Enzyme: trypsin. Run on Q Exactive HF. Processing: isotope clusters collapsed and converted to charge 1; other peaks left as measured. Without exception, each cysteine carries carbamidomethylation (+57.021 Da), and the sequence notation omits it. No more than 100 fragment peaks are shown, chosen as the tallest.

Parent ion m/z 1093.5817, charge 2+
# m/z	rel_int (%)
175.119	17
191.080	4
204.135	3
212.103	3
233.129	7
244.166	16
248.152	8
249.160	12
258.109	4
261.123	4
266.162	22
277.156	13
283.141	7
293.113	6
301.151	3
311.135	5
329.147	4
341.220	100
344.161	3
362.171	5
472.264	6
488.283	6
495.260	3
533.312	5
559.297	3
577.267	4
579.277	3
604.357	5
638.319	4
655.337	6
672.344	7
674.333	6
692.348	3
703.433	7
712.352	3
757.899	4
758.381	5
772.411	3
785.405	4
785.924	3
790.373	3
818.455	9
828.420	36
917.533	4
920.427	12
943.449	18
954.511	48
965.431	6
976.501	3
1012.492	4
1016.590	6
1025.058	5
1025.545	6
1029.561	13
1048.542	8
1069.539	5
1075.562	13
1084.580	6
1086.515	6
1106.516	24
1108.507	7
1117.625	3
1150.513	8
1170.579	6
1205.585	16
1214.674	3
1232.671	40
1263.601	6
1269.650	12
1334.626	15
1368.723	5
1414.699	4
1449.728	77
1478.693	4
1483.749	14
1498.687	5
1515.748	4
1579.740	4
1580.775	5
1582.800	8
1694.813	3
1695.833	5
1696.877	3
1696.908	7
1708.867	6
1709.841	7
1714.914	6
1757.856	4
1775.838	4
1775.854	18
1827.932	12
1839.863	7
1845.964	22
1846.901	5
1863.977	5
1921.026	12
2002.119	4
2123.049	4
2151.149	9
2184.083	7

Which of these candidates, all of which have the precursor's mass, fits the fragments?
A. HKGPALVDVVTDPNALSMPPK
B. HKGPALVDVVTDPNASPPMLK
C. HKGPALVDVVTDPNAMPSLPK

Answer A: HKGPALVDVVTDPNALSMPPK. The b and y ions that match come to 25 for A, 20 for B and 20 for C.

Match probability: 99%
Matched peaks:
int PN	212.103
y2	244.166
b2-H2O	248.152
b2	266.162
int PNA	283.141
y3	341.220
y4	472.264
y5	559.297
b6	604.357
y6-NH3	655.337
b7	703.433
b15^2	757.899
b8	818.455
b9	917.533
y9	954.511
b10	1016.590
y20^2	1025.058
y10	1069.539
p-H2O^2	1084.580
b11	1117.625
y11	1170.579
b12-H2O	1214.674
b12	1232.671
y12	1269.650
y13	1368.723
y14	1483.749
y15	1582.800
b17-H2O	1696.908
b17	1714.914
b18-H2O	1827.932
b18	1845.964
y18	1863.977
y19	1921.026